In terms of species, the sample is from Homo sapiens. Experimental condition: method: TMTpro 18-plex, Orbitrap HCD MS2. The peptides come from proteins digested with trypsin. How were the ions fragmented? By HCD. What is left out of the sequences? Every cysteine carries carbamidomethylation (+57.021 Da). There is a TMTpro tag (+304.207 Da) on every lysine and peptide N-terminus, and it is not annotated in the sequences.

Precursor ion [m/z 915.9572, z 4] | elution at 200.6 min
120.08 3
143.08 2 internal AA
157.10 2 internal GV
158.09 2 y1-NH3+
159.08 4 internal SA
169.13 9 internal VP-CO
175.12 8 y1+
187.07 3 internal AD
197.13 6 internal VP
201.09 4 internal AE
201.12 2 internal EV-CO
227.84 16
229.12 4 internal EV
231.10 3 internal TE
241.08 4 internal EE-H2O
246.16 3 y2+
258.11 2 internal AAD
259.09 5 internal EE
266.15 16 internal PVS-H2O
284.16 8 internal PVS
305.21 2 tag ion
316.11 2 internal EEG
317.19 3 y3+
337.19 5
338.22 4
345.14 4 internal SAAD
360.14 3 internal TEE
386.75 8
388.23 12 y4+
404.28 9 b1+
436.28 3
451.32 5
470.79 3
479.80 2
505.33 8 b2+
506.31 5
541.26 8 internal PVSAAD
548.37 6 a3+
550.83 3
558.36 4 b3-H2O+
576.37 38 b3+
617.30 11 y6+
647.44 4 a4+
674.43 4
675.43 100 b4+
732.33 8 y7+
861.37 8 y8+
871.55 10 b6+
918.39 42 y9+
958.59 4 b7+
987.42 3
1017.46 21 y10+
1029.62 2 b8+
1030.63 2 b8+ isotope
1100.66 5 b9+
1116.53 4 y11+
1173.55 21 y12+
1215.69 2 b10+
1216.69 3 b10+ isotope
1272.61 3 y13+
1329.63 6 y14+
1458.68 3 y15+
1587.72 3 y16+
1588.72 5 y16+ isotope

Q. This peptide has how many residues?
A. Length: 34 residues.

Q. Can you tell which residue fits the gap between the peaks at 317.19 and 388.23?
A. The gap is 71.04, which matches alanine (A), residue mass 71.04.

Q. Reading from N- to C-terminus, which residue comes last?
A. That is arginine (R).

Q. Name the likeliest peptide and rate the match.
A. VTAVPVSAADSTEELAEVEEGVGVVGEDNDAAAR (confidence 99%)

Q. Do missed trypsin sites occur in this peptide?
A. None were missed.

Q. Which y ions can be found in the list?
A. y1, y2, y3, y4, y6, y7, y8, y9, y10, y11, y12, y13, y14, y15 and y16.

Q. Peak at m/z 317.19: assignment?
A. m/z 317.19 is identified as y3+, representing the last 3 residues (AAR), charge 1+.